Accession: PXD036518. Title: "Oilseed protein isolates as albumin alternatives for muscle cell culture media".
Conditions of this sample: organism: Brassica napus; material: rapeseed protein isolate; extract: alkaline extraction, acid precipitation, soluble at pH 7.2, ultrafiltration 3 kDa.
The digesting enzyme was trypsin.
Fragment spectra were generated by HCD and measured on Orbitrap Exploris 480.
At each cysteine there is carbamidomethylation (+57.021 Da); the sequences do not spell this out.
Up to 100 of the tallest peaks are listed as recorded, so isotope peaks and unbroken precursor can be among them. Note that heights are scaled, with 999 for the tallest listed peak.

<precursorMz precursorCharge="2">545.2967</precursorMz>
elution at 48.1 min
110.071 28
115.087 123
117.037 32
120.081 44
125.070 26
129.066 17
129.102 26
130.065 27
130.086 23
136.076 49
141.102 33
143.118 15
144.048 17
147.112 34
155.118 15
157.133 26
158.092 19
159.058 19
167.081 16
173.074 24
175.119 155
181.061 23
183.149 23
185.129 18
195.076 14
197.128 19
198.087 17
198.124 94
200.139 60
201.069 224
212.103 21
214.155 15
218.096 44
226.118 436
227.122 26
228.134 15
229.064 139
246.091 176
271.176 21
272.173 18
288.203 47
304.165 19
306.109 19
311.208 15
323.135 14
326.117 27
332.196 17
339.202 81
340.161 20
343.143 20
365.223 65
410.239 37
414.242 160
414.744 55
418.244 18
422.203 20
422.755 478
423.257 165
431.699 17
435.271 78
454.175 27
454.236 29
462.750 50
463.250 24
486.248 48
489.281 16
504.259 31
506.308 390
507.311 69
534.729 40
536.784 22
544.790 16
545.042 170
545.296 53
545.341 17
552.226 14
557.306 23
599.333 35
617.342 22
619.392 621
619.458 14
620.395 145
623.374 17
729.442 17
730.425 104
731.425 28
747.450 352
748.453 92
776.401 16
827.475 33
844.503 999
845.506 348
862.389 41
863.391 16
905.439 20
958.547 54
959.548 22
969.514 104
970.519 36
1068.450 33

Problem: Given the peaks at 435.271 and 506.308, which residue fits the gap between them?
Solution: The residue mass of alanine (A) is 71.037, which matches the gap of 71.037.

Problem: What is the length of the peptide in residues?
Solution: 9 residues in total.

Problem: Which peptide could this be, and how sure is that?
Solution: MNPQIAFIR [high]

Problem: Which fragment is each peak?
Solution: 120.081 = F immonium, 157.133 = int(IA-CO), 158.092 = y1-NH3, 175.119 = y1, 185.129 = int(IA), 198.124 = int(PQ-CO), 212.103 = int(NP), 218.096 = a2, 226.118 = int(PQ), 227.122 = int(PQ) M+1, 229.064 = b2-NH3, 246.091 = b2, 271.176 = y2-NH3, 288.203 = y2, 326.117 = b3-NH3, 332.196 = int(IAF), 339.202 = int(PQI), 340.161 = int(NPQ), 343.143 = b3, 410.239 = int(PQIA), 414.242 = y7-NH3²⁺, 414.744 = y7-NH3²⁺ M+1, 418.244 = y3-NH3, 422.755 = y7²⁺, 423.257 = y7²⁺ M+1, 435.271 = y3, 454.175 = b4-NH3, 489.281 = y4-NH3, 506.308 = y4, 507.311 = y4 M+1, 536.784 = precursor-NH3²⁺, 545.296 = precursor²⁺, 557.306 = int(PQIAF), 619.392 = y5, 620.395 = y5 M+1, 730.425 = y6-NH3, 731.425 = y6-NH3 M+1, 747.450 = y6, 748.453 = y6 M+1, 827.475 = y7-NH3, 844.503 = y7, 845.506 = y7 M+1, 958.547 = y8, 959.548 = y8 M+1

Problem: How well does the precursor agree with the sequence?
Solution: We calculate m/z 545.2973, so the error is -1.1 ppm.

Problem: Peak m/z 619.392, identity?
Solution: The ion observed at m/z 619.392 is y5. It represents the last 5 residues (IAFIR), charge 1+.

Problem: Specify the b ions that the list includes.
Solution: b2 and b3.

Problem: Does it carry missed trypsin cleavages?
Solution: No missed sites.